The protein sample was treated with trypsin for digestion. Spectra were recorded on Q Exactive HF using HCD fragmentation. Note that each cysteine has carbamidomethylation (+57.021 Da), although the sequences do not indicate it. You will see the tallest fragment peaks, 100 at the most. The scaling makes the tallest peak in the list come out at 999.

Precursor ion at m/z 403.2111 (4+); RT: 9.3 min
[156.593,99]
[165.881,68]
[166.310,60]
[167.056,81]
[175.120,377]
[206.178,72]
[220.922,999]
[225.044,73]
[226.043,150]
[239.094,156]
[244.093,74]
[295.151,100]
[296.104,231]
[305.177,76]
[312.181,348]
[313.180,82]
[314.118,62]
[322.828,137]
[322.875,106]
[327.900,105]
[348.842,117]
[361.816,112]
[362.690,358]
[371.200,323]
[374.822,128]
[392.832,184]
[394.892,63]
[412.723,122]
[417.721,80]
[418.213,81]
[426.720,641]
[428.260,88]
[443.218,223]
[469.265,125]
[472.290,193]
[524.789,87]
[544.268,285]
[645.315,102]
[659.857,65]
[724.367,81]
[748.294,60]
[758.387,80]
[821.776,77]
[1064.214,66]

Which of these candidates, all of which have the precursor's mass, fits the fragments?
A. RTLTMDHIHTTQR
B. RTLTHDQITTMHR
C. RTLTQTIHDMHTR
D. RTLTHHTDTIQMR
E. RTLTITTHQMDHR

Option B. The counts of b and y ions that match are 2 for A, 12 for B, 3 for C, 3 for D and 4 for E.

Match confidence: 0.99
Explained peaks: 156.59 y2^2, 175.12 y1, 244.09 internal DQ, 295.15 y2-NH3, 305.18 b5^2, 312.18 y2, 362.69 b6^2, 417.72 b7-H2O^2, 418.21 b7-NH3^2, 426.72 b7^2, 443.22 y3, 472.29 b4, 524.79 b9-H2O^2, 544.27 y4, 645.32 y5, 724.37 b6, 758.39 y6